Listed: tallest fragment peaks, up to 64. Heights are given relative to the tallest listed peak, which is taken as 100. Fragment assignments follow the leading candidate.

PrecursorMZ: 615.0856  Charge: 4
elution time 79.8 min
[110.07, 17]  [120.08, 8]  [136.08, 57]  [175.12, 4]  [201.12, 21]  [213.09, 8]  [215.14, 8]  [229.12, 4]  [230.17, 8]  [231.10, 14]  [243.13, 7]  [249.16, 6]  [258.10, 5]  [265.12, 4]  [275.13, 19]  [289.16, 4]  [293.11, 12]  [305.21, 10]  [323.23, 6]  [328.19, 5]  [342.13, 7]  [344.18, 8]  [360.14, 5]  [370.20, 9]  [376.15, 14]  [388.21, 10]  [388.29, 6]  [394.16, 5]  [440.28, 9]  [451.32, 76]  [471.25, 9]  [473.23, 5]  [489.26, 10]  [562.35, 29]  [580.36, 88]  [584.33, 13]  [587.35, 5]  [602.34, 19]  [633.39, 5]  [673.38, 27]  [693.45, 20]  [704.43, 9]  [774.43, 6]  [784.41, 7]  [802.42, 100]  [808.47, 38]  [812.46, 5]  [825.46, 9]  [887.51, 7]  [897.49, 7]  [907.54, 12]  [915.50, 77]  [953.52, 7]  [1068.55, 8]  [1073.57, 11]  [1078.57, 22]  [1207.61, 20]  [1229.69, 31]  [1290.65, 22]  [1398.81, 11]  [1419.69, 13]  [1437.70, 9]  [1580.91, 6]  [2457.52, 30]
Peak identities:
451.32,y1
580.36,y2
693.45,y3
808.47,y4
907.54,y5
275.13,b2
388.21,b3
489.26,b4
602.34,b5
673.38,b6
802.42,b7
915.50,b8
1078.57,b9
1207.61,b10
1437.70,b12
562.35,y2-H2O
370.20,b3-H2O
471.25,b4-H2O
584.33,b5-H2O
328.19,b6-H2O++
784.41,b7-H2O
897.49,b8-H2O
1290.65,b11-H2O
1419.69,b12-H2O
774.43,a7
887.51,a8
201.12,internal-DI-CO
213.09,internal-ET-H2O
215.14,internal-IT
229.12,internal-DI
231.10,internal-ET
243.13,internal-EI
265.12,internal-YE-CO
293.11,internal-YE
342.13,internal-ETE-H2O
344.18,internal-TEL
360.14,internal-ETE
376.15,internal-YET-H2O
394.16,internal-YET
473.23,internal-ETEL
110.07,H immonium
136.08,Y immonium
305.21,cleaved tag
Suggested sequence: HHITIAEIYETELVDIEK(+304.21)
Conf.: confident, 99%
PTMs: a TMTpro tag on K18; Chemical formula: C105[13C]7H178N24[15N]2O35; Precursor error: +0.4 ppm; Intensity explained: 82%; From protein: Beta-soluble NSF attachment protein (Napb, P85969); Organism: Rattus norvegicus

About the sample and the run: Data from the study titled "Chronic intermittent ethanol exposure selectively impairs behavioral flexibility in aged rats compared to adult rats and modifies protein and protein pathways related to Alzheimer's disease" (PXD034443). The sample material stems from Rattus norvegicus. Experimental condition: material: hippocampus; time: young adult (8 weeks old at start); tmt mix: ethanol gavage and water gavage rats; fraction: 13. Proteins were digested with trypsin. Note that the instrument was Q Exactive HF.